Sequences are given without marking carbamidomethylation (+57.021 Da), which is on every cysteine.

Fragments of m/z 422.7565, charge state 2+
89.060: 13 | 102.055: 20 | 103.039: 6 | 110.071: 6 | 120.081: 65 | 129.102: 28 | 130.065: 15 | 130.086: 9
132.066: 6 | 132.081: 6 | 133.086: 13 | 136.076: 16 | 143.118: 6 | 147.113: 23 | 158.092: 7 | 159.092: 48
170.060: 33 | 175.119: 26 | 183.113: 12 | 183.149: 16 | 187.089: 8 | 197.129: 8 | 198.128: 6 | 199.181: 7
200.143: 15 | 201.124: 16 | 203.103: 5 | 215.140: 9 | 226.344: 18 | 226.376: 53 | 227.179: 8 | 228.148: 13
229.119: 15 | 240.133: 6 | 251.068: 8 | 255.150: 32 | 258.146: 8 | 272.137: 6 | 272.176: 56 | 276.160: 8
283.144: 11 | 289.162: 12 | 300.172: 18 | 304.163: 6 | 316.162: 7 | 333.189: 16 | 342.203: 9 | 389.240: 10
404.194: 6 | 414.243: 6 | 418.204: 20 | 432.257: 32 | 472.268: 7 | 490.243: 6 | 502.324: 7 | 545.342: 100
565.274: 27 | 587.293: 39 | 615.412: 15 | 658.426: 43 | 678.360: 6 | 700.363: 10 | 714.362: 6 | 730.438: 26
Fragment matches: y1 at 175.119; y3 at 333.189; y4 at 432.257; y5 at 545.342; y6 at 658.426; b2 at 300.172; y1-NH3 at 158.092; y3-NH3 at 316.162; a2 at 272.176; precursor-NH3(2+) at 414.243; internal-VTG-H2O at 240.133; internal-VTG at 258.146; imm. W at 159.092
Suggested sequence: WLLVTGR
Conf.: high
PTMs: none
Theoretical neutral mass: 843.4967 Da
Error: +2.1 ppm
Intensity explained: 33%
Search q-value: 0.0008
Protein's organism: Homo sapiens

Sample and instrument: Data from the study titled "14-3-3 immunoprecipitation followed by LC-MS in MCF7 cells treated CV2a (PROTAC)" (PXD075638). The material is from Homo sapiens. The sample: strain: MCF7; material: cells; extract: pan-14-3-3 immunoprecipitation. Protease: trypsin. Spectra were acquired by HCD fragmentation; the instrument was Orbitrap Exploris 480.